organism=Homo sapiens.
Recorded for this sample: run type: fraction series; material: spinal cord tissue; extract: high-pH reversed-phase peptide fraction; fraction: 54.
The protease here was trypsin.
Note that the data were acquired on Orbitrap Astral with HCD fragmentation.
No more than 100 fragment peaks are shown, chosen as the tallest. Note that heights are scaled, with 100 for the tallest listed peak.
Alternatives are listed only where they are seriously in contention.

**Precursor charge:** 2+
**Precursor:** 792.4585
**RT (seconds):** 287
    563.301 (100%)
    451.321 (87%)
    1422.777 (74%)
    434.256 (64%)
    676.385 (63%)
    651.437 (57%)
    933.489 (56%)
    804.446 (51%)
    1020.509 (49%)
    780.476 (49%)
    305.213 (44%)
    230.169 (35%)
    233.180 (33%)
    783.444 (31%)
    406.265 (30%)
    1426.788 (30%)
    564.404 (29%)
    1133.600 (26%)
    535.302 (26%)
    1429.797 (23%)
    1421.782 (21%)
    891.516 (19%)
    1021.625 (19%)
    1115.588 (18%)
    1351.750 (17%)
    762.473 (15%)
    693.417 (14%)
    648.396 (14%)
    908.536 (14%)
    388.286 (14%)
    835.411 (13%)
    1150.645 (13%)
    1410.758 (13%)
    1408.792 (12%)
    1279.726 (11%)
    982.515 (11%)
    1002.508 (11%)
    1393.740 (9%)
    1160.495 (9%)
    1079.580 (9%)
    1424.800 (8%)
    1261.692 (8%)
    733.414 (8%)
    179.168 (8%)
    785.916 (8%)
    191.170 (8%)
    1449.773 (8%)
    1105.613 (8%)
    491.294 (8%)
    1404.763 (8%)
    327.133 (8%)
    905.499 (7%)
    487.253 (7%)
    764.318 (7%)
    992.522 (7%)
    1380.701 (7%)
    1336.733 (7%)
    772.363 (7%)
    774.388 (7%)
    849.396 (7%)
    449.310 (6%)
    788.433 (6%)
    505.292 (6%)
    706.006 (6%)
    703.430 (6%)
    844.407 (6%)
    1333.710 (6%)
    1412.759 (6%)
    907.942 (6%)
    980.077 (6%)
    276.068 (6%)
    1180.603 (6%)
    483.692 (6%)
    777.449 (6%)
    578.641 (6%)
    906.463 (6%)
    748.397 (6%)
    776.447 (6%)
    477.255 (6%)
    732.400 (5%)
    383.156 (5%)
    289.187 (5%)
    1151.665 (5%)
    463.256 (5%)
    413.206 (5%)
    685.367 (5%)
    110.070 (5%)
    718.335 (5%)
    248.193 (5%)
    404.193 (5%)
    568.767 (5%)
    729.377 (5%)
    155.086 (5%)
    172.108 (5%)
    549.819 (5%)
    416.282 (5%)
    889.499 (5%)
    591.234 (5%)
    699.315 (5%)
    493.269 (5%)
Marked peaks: 451.321 y1 +K(+304.21), 564.404 y2 +L, 651.437 y3 +S, 780.476 y4 +E, 908.536 y5 +Q, 1021.625 y6 +I, 1150.645 y7 +E, 434.256 b1 +(+304.21)-E, 563.301 b2 +E, 676.385 b3 +I, 804.446 b4 +Q, 933.489 b5 +E, 1020.509 b6 +S, 1133.600 b7 +L, 762.473 y4-H2O, 891.516 y5-NH3, 1002.508 b6-H2O, 1115.588 b7-H2O, 406.265 a1, 535.302 a2, 648.396 a3, 776.447 a4, 992.522 a6, 1105.613 a7, 783.444 precursor-H2O++, 305.213 intact tag
ID: (+304.21)-EEIQESLK(+304.21) (99%)
Mods: a TMTpro tag on the N-terminus and a TMTpro tag on K8 | Theoretical neutral mass: 1582.9063 Da | Precursor mass error: -2.5 ppm | Explained intensity: 57% | Protein match: Nestin (NES, P48681) | Location: 551-558 | Protein's organism: Homo sapiens